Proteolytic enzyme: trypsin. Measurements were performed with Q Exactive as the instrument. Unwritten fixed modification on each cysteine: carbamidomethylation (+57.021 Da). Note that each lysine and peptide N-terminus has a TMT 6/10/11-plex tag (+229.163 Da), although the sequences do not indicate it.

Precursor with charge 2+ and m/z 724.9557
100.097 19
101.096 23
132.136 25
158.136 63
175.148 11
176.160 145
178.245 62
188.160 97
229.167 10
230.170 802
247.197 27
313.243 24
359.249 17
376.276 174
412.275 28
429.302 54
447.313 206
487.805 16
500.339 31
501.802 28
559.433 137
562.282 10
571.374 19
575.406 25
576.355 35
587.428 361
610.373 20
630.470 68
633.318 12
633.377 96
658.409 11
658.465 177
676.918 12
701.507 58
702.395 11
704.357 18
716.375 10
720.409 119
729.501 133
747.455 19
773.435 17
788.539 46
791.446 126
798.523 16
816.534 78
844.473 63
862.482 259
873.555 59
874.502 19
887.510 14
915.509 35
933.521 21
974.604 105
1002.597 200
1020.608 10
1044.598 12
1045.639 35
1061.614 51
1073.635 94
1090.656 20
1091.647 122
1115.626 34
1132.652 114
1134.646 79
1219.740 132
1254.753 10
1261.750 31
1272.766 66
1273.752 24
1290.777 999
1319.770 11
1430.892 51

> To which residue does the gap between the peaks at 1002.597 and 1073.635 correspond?
It works out to 71.038, which fits alanine (A) (residue mass 71.037).

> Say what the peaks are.
y1 at 376.276, y2 at 447.313, y3 at 576.355, y4 at 633.377, y5 at 720.409, y6 at 791.446, y7 at 862.482, b1 at 587.428, b2 at 658.465, b3 at 729.501, b4 at 816.534, b5 at 873.555, b6 at 1002.597, b6(2+) at 501.802, b7 at 1073.635, y1-NH3 at 359.249, y2-H2O at 429.302, y5-H2O at 702.395, y6-H2O at 773.435, y7-H2O at 844.473, b4-H2O at 798.523, a1 at 559.433, a2 at 630.470, a3 at 701.507, a4 at 788.539, a6 at 974.604, a7 at 1045.639, whole tag at 230.170

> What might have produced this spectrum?
KAASGEAK, 99%

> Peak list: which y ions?
y1, y2, y3, y4, y5, y6 and y7.